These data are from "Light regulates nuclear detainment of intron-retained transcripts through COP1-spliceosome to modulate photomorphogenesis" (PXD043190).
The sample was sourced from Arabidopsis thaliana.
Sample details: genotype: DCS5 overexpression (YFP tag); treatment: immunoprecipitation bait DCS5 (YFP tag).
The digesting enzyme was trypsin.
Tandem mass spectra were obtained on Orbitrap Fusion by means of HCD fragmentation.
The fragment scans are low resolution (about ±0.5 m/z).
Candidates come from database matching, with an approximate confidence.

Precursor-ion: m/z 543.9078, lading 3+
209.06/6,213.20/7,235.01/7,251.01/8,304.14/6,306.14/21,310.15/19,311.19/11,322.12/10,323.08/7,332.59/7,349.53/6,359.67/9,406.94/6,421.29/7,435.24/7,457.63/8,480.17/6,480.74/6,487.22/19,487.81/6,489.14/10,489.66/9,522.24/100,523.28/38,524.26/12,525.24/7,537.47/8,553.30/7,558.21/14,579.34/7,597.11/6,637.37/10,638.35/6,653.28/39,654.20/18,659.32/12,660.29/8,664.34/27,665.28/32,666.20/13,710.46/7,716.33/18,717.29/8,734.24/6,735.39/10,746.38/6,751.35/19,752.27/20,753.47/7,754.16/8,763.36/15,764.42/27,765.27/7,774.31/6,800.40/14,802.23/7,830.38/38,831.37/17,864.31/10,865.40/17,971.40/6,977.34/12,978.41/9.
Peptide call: SRQDATGNFMSEMR
Assignment confidence: very strong
Competing matches: nothing close
Mods: none
Chemical formula: C64H104N22O24S2
Error: -1.2 ppm
Matched intensity: 47%
Bond coverage: 9 of 13
Residues the ladder does not order: S1-D4, M13-R14
Peak annotations: 306.14 = y2, 435.24 = y3, 457.63 = y7(2+), 487.22 = b4, 489.14 = b9(2+), 522.24 = y4, 523.28 = y4+i, 558.21 = b5, 653.28 = y5, 654.20 = y5+i, 659.32 = b6, 716.33 = b7, 717.29 = b7+i, 800.40 = y6, 830.38 = b8, 831.37 = b8+i, 971.40 = y8, 977.34 = b9, 978.41 = b9+i